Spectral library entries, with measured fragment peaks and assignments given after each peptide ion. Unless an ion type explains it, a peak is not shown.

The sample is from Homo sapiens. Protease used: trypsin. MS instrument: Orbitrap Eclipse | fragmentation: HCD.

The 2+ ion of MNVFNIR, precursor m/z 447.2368
120.081 26 immonium F
158.093 5 y1-NH3
175.119 27 y1
229.064 15 b2-NH3
246.091 57 b2
271.180 7 y2-NH3
288.206 7 y2
345.165 9 b3
385.221 9 y3-NH3
402.249 41 y3
549.317 100 y4
648.386 83 y5
745.406 37 y6-NH3
762.429 87 y6
Certainty: 99%

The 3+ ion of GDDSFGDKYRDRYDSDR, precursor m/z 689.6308
173.056 4 b2
175.119 41 y1
288.083 6 b3
357.104 3 b4-H2O
375.115 4 b4
377.178 17 y3
406.188 23 y6++
522.183 3 b5
593.940 61 y14+++
632.281 67 y15+++
655.266 4 y5
678.824 11 y10-NH3++
683.627 46 prec-H2O+++
683.960 100 prec-NH3+++
687.331 17 y10++
694.229 5 b7
706.816 3 b12++
736.331 4 y11-NH3++
764.348 3 y12-H2O++
764.841 17 y12-NH3++
838.376 8 y13-NH3++
845.856 18 b14++
881.890 5 y14-NH3++
937.880 4 b16-H2O++
938.377 6 b16-NH3++
939.399 5 y15-NH3++
946.884 39 b16++
1256.510 8 b11
Certainty: 99%

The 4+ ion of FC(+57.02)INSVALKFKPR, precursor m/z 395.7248
120.080 44 immonium F
133.042 3 immonium C(cam)
143.117 9 internal-VA-CO
157.133 24 internal-AL-CO
159.112 6 internal-SV-CO
171.112 5 internal-VA
175.119 11 y1
185.128 4 internal-AL
187.107 3 internal-SV
242.185 6 internal-LK
246.127 12 internal-C(+57.02)I-CO
255.145 7 y2-NH3
272.171 20 y2
274.122 4 internal-C(+57.02)I
280.113 6 a2
297.156 4 internal-INS-H2O
308.106 42 b2
315.167 3 internal-INS
329.705 12 y5-NH3++
338.218 36 y5++
383.242 3 y3-NH3
388.164 5 internal-C(+57.02)IN
400.267 26 y3
421.190 12 b3
430.279 58 y7++
460.293 3 internal-ALKF
479.813 6 y8++
530.304 3 y4-NH3
535.232 5 b4
547.334 100 y4
580.350 4 y10++
604.248 4 b5-H2O
622.267 9 b5
675.428 53 y5
788.514 8 y6
859.550 7 y7
Certainty: 99%

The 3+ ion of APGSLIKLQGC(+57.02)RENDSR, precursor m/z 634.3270
141.102 13 a2
155.081 3 internal-PG
169.097 7 b2
175.119 2 y1
226.118 3 b3
242.113 5 internal-PGS
262.151 77 y2
295.138 2 b4-H2O
313.151 4 b4
355.198 5 internal-PGSL
398.241 2 a5
408.225 2 b5-H2O
426.235 6 b5
468.283 3 internal-PGSLI
497.213 4 y8++
511.320 3 a6
521.308 2 b6-H2O
539.319 3 b6
559.289 6 y14+++
561.242 5 y9++
578.297 10 y15+++
610.648 100 y16+++
617.784 13 y10++
628.323 13 prec-H2O+++
628.657 18 prec-NH3+++
681.831 28 y11++
738.373 30 y12++
794.915 19 y13++
811.410 4 b15-H2O++
820.415 40 b15++
838.431 13 y14++
857.937 3 y15-H2O++
858.433 7 y15-NH3++
866.941 66 y15++
915.466 10 y16++
Certainty: 99%